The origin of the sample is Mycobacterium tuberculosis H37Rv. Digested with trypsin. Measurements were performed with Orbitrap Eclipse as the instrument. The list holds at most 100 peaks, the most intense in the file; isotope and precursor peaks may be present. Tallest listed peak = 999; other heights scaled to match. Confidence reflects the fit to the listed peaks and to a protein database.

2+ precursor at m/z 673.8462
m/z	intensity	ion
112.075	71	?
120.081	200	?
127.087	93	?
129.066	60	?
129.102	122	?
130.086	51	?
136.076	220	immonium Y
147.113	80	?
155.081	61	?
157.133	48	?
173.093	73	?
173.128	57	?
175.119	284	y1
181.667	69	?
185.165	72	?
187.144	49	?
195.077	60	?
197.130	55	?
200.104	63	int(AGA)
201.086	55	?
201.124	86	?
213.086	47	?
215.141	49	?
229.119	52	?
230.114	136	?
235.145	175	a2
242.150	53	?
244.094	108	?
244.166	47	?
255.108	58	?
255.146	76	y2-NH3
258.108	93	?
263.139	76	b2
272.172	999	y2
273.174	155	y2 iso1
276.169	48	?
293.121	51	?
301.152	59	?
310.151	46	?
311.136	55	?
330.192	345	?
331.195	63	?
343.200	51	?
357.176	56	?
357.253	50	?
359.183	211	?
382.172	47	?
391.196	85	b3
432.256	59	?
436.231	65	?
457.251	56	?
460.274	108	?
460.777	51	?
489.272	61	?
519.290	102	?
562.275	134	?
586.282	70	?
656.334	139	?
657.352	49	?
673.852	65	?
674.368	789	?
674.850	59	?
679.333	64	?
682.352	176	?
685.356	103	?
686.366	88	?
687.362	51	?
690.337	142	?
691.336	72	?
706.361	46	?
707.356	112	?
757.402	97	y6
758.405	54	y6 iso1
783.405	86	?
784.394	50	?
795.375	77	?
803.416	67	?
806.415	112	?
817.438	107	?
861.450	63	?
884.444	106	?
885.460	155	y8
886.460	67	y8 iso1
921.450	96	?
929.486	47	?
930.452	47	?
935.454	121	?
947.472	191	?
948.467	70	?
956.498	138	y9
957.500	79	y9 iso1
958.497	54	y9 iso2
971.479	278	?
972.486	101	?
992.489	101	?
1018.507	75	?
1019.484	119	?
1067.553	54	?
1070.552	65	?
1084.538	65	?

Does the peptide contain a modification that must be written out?
No, there is none to report.

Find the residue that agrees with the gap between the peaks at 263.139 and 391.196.
They sit 128.057 apart, and that matches glutamine (Q) (residue mass 128.059).

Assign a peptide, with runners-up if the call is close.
{"YVQAGAAWIDPR": "99%"}

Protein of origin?
FO synthase (fbiC, P9WP77), residues 398 to 409.

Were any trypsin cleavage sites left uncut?
There are none.

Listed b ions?
b2 and b3.